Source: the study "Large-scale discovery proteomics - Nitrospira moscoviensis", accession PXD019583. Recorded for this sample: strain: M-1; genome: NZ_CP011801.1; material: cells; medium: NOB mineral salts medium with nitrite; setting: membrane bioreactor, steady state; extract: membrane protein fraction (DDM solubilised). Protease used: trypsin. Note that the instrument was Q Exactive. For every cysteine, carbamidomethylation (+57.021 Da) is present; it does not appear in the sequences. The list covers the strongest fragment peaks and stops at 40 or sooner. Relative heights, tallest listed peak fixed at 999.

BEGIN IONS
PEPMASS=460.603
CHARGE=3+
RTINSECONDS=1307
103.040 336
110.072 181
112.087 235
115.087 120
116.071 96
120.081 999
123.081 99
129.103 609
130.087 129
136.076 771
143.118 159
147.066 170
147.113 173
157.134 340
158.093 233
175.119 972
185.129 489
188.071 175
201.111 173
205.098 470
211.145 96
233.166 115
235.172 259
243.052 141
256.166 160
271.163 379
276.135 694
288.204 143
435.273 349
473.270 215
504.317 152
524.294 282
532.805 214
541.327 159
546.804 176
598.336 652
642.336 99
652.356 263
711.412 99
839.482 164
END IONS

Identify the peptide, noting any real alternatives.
{"RLRDQIYFLR": "99%"}

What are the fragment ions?
| m/z | ion |
|---|---|
| 175.12 | y1 |
| 288.20 | y2 |
| 435.27 | y3 |
| 598.34 | y4 |
| 711.41 | y5 |
| 839.48 | y6 |
| 541.33 | b4 |
| 271.16 | b4²⁺ |
| 473.27 | b7²⁺ |
| 546.80 | b8²⁺ |
| 158.09 | y1-NH3 |
| 524.29 | b4-NH3 |
| 652.36 | b5-NH3 |
| 112.09 | imm R-NH3 |
| 120.08 | imm F |
| 136.08 | imm Y |

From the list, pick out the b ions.
b4, b7 and b8.